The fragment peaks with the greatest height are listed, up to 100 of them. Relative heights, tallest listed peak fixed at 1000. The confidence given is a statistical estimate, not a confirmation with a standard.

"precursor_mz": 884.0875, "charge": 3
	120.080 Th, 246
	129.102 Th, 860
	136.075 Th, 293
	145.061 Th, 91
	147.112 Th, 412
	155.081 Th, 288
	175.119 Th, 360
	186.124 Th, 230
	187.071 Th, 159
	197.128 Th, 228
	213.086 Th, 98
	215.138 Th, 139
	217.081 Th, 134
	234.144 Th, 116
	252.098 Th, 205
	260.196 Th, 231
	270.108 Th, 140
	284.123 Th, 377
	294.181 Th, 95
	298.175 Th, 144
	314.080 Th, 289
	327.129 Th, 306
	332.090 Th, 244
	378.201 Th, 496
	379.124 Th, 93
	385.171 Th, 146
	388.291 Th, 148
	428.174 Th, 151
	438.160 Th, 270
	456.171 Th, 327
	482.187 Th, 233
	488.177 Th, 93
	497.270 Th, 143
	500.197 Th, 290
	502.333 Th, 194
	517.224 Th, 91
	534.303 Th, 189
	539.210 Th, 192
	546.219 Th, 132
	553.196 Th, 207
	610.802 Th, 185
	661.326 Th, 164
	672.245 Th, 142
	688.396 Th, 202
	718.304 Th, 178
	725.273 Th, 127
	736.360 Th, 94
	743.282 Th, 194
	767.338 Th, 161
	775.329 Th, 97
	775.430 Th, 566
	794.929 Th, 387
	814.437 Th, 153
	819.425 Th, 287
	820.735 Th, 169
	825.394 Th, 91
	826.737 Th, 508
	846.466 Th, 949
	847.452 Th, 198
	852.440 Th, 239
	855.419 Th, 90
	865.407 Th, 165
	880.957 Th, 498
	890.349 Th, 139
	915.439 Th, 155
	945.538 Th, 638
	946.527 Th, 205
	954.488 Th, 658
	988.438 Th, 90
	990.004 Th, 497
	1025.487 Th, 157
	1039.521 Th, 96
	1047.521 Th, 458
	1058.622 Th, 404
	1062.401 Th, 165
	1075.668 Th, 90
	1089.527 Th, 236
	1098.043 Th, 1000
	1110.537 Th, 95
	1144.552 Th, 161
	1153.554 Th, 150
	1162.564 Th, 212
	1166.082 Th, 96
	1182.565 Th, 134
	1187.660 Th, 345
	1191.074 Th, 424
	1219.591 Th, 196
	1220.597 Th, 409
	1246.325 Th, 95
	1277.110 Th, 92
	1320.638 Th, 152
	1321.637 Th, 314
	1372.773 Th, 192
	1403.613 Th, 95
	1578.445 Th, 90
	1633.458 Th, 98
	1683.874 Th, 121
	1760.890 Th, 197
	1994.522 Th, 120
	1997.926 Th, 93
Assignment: DGPGETDAFGN[+0.9840]SEGKELVASGENKIK
Reliability: 98%
Precursor error: +0.0 ppm; Backbone bonds with an ion: 21 of 25; Source protein: Glutaminase kidney isoform, mitochondrial (GLS, O94925); Organism: Homo sapiens; Observed mass: 2649.241 Da; Order not fixed by the main ion series: D1-G2, S12-E13, G14-K15, G21-E22
Fragment ions:
m/z 120.08: imm F
m/z 129.10: y1-H2O
m/z 145.06: a2
m/z 147.11: y1
m/z 155.08: internal-GP
m/z 186.12: internal-GK
m/z 187.07: internal-GE
m/z 217.08: internal-TD
m/z 252.10: b3-H2O
m/z 260.20: y2
m/z 270.11: b3
m/z 284.12: internal-PGE
m/z 327.13: b4
m/z 385.17: internal-PGET
m/z 388.29: y3
m/z 428.17: a5
m/z 438.16: b5-H2O
m/z 456.17: b5
m/z 500.20: internal-PGETD
m/z 502.33: y4
m/z 539.21: b6-H2O
m/z 672.25: b7
m/z 688.40: y6
m/z 725.27: b8-H2O
m/z 743.28: b8
m/z 775.43: y7
m/z 794.93: y15++
m/z 826.74: y24+++
m/z 846.47: y8
m/z 852.44: y16++
m/z 880.96: y17++
m/z 890.35: b9
m/z 945.54: y9
m/z 954.49: y18++
m/z 990.00: y19++
m/z 1047.52: y20++
m/z 1058.62: y10
m/z 1062.40: b11
m/z 1089.53: y21-NH3++
m/z 1098.04: y21++
m/z 1153.55: y22-H2O++
m/z 1162.56: y22++
m/z 1182.57: y23-NH3++
m/z 1187.66: y11
m/z 1191.07: y23++
m/z 1372.77: y13
m/z 1760.89: y17

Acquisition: The analysed material came from Homo sapiens. The sample: clinical group: histologically normal; time: adult; material: frontal cortex; extract: basic reversed-phase peptide fractionation; method: basic reversed-phase fractionation, LTQ Orbitrap Elite; fraction: 07. The protein sample was treated with trypsin for digestion. The experiment used HCD for fragmentation.